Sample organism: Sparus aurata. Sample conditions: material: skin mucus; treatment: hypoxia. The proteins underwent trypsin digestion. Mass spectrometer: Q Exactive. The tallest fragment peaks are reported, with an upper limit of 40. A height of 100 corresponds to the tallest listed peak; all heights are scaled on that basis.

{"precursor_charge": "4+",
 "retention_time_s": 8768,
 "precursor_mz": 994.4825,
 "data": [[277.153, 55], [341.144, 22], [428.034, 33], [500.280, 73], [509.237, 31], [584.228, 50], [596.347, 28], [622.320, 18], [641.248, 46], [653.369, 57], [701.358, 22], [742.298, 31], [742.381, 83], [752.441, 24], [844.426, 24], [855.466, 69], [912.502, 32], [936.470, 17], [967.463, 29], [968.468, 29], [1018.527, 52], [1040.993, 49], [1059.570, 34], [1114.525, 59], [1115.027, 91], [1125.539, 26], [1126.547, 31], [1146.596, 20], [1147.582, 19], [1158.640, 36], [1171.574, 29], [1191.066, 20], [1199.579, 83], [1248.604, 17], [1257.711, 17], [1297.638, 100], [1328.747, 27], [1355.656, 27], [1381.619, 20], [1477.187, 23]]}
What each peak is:
| m/z | ion |
|---|---|
| 500.280 | y4 |
| 742.381 | y6 +NQ |
| 855.466 | y7 +L |
| 1018.527 | y8 +Y |
| 844.426 | y14^2 |
| 967.463 | y16^2 +MD |
| 1040.993 | y17^2 +F |
| 1114.525 | y18^2 +F |
| 1199.579 | y20^2 +GL |
| 1297.638 | y22^2 +PV |
| 277.153 | b2 +IY |
| 1381.619 | b13 |
| 1191.066 | y20-17^2 |
| 509.237 | b4-18 |
| 622.320 | b5-18 |
| 341.144 | internal QDP |
| 584.228 | internal PGADQD |
| 1115.027 | y18^2 iso1 |
ID: IYYSITGPGADQDPVGLFFMDRDNGNLYLNQPLDR (fairly confident, 90%)
Modifications: none
Monoisotopic mass: 3973.8945 Da
Error: +1.6 ppm
Explained intensity: 60%
Bond coverage: 11 of 34
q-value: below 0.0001
Neutral mass: 3973.901 Da